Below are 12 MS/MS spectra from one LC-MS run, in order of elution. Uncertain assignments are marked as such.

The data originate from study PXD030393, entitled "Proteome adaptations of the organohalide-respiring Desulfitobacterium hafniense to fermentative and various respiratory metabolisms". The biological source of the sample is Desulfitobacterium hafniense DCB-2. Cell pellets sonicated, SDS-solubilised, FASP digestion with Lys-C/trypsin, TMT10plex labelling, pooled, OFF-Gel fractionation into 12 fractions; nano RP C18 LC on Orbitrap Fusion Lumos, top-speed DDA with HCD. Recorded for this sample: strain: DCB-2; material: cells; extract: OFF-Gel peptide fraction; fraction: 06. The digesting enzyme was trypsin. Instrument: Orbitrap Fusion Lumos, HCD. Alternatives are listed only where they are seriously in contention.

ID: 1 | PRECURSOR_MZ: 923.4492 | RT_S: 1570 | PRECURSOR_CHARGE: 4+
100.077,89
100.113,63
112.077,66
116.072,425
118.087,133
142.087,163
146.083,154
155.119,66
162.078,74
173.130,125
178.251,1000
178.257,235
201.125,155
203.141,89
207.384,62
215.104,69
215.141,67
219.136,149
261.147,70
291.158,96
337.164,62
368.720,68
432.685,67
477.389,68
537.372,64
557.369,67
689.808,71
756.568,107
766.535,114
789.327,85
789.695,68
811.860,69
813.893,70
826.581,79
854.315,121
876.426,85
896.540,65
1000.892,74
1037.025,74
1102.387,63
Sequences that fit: unidentified
Measured neutral mass: 3689.768 Da

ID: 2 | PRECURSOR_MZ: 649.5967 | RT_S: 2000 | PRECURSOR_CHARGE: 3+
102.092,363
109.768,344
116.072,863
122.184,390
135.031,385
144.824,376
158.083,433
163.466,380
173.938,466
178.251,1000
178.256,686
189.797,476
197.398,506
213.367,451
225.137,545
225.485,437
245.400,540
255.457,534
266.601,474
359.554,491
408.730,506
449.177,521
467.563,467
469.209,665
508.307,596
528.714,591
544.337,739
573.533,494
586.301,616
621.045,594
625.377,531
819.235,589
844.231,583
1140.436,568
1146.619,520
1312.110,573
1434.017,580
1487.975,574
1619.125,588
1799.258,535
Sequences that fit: none found
Measured neutral mass: 1945.768 Da

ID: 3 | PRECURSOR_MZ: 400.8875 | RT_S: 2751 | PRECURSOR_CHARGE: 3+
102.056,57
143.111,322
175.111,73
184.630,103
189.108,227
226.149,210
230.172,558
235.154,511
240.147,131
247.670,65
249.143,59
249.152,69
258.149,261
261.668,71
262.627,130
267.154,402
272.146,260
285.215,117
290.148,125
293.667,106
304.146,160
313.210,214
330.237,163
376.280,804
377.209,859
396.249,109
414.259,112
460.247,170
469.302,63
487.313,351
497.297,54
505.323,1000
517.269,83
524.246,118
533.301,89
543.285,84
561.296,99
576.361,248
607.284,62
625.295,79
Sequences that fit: unassigned
Measured neutral mass: 1199.641 Da

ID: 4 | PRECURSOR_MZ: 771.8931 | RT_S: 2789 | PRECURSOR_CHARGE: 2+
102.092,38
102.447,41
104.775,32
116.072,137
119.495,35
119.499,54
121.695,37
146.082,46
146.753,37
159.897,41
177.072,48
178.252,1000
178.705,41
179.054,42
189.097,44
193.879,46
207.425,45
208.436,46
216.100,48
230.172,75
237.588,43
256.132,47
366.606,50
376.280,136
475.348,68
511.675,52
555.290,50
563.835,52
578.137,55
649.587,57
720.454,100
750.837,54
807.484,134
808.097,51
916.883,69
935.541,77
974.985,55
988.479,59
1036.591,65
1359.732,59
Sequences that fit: not identified
Measured neutral mass: 1541.772 Da

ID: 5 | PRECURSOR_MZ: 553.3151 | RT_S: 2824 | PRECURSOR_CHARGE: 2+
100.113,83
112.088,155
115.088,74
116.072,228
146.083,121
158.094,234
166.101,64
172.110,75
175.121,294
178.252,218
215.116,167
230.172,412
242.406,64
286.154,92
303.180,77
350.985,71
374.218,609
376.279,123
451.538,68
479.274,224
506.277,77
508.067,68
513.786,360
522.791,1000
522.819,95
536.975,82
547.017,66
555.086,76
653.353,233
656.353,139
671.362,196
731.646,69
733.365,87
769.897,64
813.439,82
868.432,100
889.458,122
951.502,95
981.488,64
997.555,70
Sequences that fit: unassigned
Measured neutral mass: 1104.616 Da

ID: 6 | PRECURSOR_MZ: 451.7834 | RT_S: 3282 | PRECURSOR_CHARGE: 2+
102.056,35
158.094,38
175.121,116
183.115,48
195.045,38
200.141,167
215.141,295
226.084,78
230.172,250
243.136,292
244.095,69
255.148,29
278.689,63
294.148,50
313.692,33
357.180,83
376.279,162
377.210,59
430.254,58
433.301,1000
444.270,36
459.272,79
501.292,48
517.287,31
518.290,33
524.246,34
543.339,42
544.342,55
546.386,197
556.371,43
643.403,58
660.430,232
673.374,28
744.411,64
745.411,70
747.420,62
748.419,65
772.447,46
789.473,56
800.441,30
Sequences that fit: none found
Measured neutral mass: 901.552 Da

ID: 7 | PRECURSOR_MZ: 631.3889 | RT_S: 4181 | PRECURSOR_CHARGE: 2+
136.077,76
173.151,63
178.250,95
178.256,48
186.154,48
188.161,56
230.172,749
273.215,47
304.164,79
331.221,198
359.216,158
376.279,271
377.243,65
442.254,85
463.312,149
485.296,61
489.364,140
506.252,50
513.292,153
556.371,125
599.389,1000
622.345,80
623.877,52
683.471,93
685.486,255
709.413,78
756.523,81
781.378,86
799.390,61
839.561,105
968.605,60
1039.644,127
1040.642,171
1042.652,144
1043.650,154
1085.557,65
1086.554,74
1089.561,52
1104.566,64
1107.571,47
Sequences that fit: {"(tmt)-EM(ox)APVLK(tmt)": "85%"}
Calculated mass: 1260.7517 Da
Error: +9.1 ppm
Backbone bonds with an ion: 5 of 6
Measured neutral mass: 1260.763 Da
Matched peaks: 230.172 = cleaved tag, 331.221 = a_1, 359.216 = b_1, 376.279 = y_1, 442.254 = b_2-CH4SO, 489.364 = y_2, 506.252 = b_2, 513.292 = b_3-CH4SO, 599.389 = precursor-CH4SO++, 685.486 = y_4, 709.413 = b_5-CH4SO, 756.523 = y_5, 839.561 = y_6-CH4SO

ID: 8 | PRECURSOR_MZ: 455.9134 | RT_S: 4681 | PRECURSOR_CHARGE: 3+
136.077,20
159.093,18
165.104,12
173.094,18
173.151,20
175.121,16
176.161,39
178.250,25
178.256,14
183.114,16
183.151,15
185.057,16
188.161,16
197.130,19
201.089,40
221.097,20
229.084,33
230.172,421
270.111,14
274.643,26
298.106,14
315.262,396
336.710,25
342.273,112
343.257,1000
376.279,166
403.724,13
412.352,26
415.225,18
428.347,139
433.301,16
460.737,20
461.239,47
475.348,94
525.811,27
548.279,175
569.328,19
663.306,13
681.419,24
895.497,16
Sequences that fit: none found
Measured neutral mass: 1364.718 Da

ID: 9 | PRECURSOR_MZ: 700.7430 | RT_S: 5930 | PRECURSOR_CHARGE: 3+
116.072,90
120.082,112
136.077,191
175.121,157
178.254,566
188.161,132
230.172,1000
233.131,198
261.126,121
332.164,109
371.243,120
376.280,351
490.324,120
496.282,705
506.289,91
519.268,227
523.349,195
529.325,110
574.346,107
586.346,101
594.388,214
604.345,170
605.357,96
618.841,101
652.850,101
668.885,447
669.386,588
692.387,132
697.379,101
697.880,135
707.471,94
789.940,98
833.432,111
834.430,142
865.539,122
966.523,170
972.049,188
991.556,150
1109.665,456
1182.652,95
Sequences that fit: not identified
Measured neutral mass: 2099.207 Da

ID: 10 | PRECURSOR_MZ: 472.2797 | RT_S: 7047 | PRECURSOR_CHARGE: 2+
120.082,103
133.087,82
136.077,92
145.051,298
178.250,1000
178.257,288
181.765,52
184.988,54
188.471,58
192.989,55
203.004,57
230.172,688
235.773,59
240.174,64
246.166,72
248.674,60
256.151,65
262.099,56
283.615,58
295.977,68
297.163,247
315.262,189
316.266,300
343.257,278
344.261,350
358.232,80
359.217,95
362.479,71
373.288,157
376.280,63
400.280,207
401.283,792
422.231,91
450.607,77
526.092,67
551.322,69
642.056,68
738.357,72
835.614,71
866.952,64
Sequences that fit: not identified
Measured neutral mass: 942.545 Da

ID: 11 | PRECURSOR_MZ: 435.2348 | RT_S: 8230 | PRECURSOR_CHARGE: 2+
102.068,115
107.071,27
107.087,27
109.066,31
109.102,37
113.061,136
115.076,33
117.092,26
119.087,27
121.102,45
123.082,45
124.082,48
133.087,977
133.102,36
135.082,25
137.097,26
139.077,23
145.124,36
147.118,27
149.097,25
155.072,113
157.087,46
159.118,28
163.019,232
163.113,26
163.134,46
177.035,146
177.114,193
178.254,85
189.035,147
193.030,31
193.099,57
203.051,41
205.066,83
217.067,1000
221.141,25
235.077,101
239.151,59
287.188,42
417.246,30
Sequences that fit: none found
Measured neutral mass: 868.455 Da

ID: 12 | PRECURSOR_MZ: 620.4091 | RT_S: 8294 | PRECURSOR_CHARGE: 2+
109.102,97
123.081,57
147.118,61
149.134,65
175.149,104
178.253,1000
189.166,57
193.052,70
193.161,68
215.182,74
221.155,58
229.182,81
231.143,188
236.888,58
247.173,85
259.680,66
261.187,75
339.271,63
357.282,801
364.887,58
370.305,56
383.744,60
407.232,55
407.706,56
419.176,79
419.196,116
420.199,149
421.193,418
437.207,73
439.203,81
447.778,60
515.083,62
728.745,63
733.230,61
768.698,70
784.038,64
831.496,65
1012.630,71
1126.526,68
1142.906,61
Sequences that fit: none found
Measured neutral mass: 1238.804 Da